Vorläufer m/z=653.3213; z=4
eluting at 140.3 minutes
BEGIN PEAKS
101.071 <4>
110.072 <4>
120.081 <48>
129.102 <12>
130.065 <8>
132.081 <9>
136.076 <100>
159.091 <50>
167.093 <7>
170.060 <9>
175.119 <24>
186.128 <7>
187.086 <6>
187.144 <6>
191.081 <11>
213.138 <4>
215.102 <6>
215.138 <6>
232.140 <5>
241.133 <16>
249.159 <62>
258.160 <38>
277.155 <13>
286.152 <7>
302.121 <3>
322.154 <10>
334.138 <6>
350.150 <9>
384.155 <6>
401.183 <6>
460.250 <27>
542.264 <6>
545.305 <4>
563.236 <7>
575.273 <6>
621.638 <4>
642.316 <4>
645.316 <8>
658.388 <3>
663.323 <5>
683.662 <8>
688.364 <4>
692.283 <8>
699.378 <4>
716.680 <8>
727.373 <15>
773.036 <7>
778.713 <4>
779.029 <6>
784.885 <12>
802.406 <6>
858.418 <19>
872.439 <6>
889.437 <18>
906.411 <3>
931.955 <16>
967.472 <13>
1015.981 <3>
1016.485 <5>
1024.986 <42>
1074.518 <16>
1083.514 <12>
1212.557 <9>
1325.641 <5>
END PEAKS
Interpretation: LYWVDAFFDKIEH[+57.0215]SNLDGLDR
Confidence: 90%
Lower-ranked matches: none
Modified residues: carbamidomethylation on H13
Chemical formula: C120H172N30O36
Mass error: +0.4 ppm
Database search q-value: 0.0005
Organism: Mus musculus
Measured neutral mass: 2609.256 Da
Order taken from the database: L1-Y2, G18-D20
What each peak is:
136.08 → Y immonium
249.16 → a2
159.09 → W immonium
120.08 → F immonium
1024.99 → y17(2+)
258.16 → int WV-CO
460.25 → y4
175.12 → y1
858.42 → y14(2+)
889.44 → y8
931.96 → y15(2+)
1074.52 → y18(2+)
727.37 → y12(2+)
967.47 → y16(2+)
277.16 → b2
784.89 → y13(2+)
1083.51 → y9
322.15 → int YW-CO
350.15 → int YW
1212.56 → y10
716.68 → y18(3+)
683.66 → y17(3+)
645.32 → y16(3+)
286.15 → int WV
401.18 → int WVD
575.27 → y5
215.10 → int VD
802.41 → y7
334.14 → int DAF
542.26 → y9(2+)
663.32 → y11(2+)
1016.49 → y17-H2O(2+) isotope
1325.64 → y11
778.71 → y19(3+)
110.07 → H immonium
621.64 → y15(3+)
688.36 → y6
1015.98 → y17-H2O(2+)

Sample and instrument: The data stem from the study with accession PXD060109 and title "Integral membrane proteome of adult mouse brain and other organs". The sample was prepared from Mus musculus. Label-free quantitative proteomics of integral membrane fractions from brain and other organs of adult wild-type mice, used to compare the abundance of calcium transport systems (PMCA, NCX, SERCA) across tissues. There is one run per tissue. Sample details: genotype: wild type; material: kidney; extract: integral membrane fraction (carbonate-extracted); time: adult. Proteolysis was carried out with trypsin.